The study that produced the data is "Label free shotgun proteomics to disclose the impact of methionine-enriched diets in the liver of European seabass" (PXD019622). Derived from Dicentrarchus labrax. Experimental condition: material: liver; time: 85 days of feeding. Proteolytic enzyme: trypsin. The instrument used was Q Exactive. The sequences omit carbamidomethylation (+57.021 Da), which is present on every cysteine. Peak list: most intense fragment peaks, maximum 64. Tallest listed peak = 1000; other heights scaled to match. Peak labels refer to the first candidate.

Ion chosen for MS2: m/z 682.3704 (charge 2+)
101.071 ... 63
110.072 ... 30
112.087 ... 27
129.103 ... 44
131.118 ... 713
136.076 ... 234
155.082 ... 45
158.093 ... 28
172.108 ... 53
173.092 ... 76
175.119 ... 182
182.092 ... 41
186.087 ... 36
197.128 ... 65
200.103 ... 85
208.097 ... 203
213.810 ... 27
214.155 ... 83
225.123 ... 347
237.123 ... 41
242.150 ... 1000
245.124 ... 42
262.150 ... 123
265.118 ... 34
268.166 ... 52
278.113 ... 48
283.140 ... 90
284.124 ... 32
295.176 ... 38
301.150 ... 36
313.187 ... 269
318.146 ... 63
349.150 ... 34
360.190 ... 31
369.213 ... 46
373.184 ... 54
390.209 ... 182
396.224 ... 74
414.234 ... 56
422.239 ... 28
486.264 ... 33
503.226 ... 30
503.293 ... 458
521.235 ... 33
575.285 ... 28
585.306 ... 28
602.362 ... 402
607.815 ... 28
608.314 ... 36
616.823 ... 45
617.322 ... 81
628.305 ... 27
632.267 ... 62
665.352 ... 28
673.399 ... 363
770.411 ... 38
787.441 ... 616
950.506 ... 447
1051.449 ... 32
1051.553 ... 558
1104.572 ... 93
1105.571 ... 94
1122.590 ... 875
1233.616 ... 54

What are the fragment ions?
175.12 y1 +R | 262.15 y2 +S | 390.21 y3 +Q | 503.29 y4 +I | 602.36 y5 +V | 673.40 y6 +A | 787.44 y7 +N | 950.51 y8 +Y | 1051.55 y9 +T | 1122.59 y10 +A | 242.15 b2 +LQ | 313.19 b3 +A | 414.23 b4 +T | 158.09 y1-NH3 | 245.12 y2-NH3 | 373.18 y3-NH3 | 486.26 y4-NH3 | 770.41 y7-NH3 | 1104.57 y10-H2O | 1105.57 y10-NH3 | 1233.62 y11-NH3 | 616.82 y11-H2O++ | 225.12 b2-NH3 | 295.18 b3-H2O | 396.22 b4-H2O | 214.16 a2 | 155.08 AT-H2O internal | 172.11 QA-CO internal | 173.09 AT internal | 186.09 NA internal | 200.10 QA internal | 237.12 TY-CO internal | 265.12 TY internal | 278.11 YN internal | 283.14 QAT-H2O internal | 301.15 QAT internal | 349.15 YNA internal | 101.07 Q immonium | 112.09 R-NH3 immonium | 136.08 Y immonium

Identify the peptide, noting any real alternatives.
LQATYNAVIQSR, 0.99

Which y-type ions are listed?
y1, y2, y3, y4, y5, y6, y7, y8, y9 and y10.

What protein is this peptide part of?
C-type lectin domain-containing protein (LOC127354689, A0A8C4ELJ4), residues 127 to 138.

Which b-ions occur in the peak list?
b2, b3 and b4.